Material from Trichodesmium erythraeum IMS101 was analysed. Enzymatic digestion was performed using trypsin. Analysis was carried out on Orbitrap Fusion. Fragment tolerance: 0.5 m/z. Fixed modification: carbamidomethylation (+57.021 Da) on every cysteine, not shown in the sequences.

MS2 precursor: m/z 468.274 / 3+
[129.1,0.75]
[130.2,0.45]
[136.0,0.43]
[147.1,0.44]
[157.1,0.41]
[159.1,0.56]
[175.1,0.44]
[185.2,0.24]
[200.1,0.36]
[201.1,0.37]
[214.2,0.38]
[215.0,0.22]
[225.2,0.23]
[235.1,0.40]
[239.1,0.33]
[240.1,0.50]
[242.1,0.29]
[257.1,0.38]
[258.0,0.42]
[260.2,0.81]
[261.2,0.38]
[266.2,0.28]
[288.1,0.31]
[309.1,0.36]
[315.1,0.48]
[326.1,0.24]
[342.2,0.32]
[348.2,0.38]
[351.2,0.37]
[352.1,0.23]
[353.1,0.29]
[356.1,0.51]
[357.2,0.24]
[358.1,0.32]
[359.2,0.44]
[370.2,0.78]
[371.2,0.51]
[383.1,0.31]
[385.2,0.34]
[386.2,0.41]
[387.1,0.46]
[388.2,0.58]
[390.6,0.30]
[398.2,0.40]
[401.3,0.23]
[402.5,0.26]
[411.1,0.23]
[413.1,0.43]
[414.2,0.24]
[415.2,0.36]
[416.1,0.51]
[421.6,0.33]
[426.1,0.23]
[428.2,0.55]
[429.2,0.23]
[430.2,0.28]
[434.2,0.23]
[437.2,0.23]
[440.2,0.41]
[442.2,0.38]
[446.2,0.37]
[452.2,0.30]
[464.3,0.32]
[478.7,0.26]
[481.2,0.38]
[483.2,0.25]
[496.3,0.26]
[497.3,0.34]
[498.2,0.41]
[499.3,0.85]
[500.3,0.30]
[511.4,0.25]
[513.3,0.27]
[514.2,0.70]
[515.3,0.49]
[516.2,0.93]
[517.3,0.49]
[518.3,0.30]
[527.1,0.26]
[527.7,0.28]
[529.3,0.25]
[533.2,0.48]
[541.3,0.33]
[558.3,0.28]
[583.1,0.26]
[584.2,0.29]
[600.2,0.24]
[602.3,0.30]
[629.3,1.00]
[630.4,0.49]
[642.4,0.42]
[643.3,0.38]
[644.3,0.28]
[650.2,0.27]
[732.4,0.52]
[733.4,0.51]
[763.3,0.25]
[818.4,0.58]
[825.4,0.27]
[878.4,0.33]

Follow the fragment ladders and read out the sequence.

A precursor at m/z 468.274 with charge 3+ means a neutral mass of 1401.800 Da.

We read the y series from the C-terminus, starting from water plus a proton (19.018):
y1 147.1: +128.1 = K/Q
y2 260.2: +113.1 = L/I
y3 388.2: +128.0 = K/Q
y4 516.2: +128.0 = K/Q
y5 629.3: +113.1 = L/I
From the end of the y ladder to the whole peptide (MH+): 773.5 = an unassigned stretch

We read the b series from the N-terminus, starting from a proton (1.007):
b2 257.1: +256.1 = maybe K/Q + K/Q
b4 533.2: +276.1 = tentatively E + F, or E + M(+15.99), or L/I + Y, order unknown

Across the two ladders, b 533.2 to the complement of y 629.3: 241.3 = tentatively K/Q + L/I, order unknown

Combined: [gap 256.1][gap 276.1][gap 241.3]L(K/Q)(K/Q)L(K/Q). These steps give only the mass of each gap. I and L are not distinguished.

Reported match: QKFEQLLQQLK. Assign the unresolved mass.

256.1 Da is QK, whose residues add up to 256.154.
276.1 Da is FE, whose residues add up to 276.111.
241.3 Da is QL, whose residues add up to 241.143.
The whole peptide comes to 1401.798 Da, against 1401.800 measured.

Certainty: very high
Ions assigned: 629.3 is y5, 516.2 is y4, 260.2 is y2, 370.2 is y3-18, 388.2 is y3, 630.4 is y5 M+1, 533.2 is b4, 315.1 is y5^2, 147.1 is y1, 257.1 is b2, 242.1 is y2-18